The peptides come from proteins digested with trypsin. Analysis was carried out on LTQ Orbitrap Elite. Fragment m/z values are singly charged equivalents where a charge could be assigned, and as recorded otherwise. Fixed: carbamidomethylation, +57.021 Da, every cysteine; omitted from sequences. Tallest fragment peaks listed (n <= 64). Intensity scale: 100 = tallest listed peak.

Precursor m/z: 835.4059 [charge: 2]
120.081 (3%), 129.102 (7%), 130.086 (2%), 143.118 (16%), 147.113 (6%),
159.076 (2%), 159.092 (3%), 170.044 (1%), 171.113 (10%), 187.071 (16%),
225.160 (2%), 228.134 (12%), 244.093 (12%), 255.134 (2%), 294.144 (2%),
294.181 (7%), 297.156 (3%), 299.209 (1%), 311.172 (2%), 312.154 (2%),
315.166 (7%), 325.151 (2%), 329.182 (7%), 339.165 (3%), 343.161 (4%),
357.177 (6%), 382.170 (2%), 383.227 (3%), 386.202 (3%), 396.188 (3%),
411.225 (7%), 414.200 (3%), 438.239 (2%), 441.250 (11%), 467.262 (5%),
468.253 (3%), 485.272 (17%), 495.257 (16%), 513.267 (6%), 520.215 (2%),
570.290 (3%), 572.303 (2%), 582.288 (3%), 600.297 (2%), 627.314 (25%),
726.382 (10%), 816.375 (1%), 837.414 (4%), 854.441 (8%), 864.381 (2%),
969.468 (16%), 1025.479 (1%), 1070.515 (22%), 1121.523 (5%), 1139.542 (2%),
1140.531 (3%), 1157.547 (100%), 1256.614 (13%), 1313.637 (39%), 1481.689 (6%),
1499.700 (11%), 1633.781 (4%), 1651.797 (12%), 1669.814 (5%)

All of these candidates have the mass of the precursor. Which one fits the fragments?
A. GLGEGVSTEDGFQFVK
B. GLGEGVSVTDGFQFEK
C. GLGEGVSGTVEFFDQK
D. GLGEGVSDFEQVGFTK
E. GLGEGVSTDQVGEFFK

E
Matched ions (b and y): 13 for A, 12 for B, 12 for C, 12 for D and 20 for E.

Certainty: high, 99%
Annotation:
147.113 → y1
294.181 → y2
441.250 → y3
570.290 → y4
627.314 → y5
726.382 → y6
854.441 → y7
969.468 → y8
1070.515 → y9
1157.547 → y10
1256.614 → y11
1313.637 → y12
1499.700 → y14
171.113 → b2
228.134 → b3
357.177 → b4
414.200 → b5
513.267 → b6
600.297 → b7
816.375 → b9
129.102 → y1-H2O
130.086 → y1-NH3
837.414 → y7-NH3
1139.542 → y10-H2O
1140.531 → y10-NH3
1481.689 → y14-H2O
339.165 → b4-H2O
396.188 → b5-H2O
495.257 → b6-H2O
582.288 → b7-H2O
143.118 → a2
329.182 → a4
386.202 → a5
485.272 → a6
572.303 → a7
1669.814 → prec
159.076 → internal GE-CO
187.071 → internal GE
244.093 → internal DQ
343.161 → internal DQV
120.081 → imm F